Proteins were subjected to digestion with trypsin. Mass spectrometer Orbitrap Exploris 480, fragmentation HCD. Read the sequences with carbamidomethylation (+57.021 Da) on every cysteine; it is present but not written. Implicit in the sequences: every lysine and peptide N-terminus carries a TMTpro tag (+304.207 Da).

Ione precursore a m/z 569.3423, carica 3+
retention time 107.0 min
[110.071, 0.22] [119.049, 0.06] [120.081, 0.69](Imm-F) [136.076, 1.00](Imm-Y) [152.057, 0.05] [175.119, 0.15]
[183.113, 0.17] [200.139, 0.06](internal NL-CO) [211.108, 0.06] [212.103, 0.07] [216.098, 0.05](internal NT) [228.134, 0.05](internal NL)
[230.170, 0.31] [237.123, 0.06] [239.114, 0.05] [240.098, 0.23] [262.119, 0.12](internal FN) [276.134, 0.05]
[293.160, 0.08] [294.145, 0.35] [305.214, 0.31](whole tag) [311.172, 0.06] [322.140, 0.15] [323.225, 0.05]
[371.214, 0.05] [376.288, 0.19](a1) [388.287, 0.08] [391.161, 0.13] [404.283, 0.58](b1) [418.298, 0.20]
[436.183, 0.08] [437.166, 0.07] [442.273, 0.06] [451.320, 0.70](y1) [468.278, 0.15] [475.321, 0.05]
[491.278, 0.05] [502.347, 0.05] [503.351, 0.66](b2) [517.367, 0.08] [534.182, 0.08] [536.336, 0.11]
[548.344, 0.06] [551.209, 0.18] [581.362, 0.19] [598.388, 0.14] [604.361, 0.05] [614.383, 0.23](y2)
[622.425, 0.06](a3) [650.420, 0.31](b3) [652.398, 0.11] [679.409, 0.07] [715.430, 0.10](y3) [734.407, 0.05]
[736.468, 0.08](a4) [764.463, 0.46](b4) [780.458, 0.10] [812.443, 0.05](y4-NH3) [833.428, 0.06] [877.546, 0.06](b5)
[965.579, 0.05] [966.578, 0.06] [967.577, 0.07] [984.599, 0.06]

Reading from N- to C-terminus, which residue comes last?
The residue is lysine (K).

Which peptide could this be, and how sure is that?
VVFNLNTYK [firm]

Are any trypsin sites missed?
None were missed.